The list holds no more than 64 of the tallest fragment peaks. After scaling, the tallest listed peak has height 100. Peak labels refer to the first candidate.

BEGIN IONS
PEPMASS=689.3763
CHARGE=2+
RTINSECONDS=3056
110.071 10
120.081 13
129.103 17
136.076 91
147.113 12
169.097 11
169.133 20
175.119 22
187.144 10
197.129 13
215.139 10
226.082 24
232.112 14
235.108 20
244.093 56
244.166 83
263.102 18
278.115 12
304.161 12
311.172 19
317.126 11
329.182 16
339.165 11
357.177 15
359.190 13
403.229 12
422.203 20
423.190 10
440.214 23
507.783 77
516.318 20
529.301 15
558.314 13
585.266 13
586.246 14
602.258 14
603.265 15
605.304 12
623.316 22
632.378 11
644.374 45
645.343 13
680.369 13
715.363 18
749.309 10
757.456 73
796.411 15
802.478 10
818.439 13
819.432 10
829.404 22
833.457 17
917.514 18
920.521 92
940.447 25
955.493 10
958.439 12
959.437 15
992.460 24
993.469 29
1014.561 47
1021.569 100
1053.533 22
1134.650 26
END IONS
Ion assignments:
- y1, 175.119
- y2, 304.161
- y3, 403.229
- y4, 516.318
- y5, 644.374
- y6, 757.456
- y7, 920.521
- y8, 1021.569
- y9, 1134.650
- b2, 244.093
- b3, 357.177
- b2-H2O, 226.082
- b3-H2O, 339.165
- b4-H2O, 440.214
- a3, 329.182
- p-H2O(2+), 680.369
- int. LT-CO, 187.144
- int. LT-H2O, 197.129
- int. LT, 215.139
- Imm-Y, 136.076
Potential peptides:
* ENLTYLQLVER	0.90
Modifications: none | Monoisotopic mass: 1376.7300 Da | Share of listed intensity explained: 45% | Bond coverage: 9 of 10 | Residues the ladder does not order: E1-N2
Likely interfering peptide: C[Carbamidomethyl]VGVGEIDGAIYNADGIDPK, 3+, precursor 688.33. Ions: y1 147.113, y2 244.166, b3 317.126, y3 359.190, y5 529.301, b6 602.258, y7 715.363, y8 829.404

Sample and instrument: The sample comes from Scophthalmus maximus. Sample conditions: material: liver lipid droplets; time: 48 hours post-injection; treatment: PBS injection (control). The proteins underwent trypsin digestion. The measurements used Q Exactive HF as the mass spectrometer and HCD for fragmentation.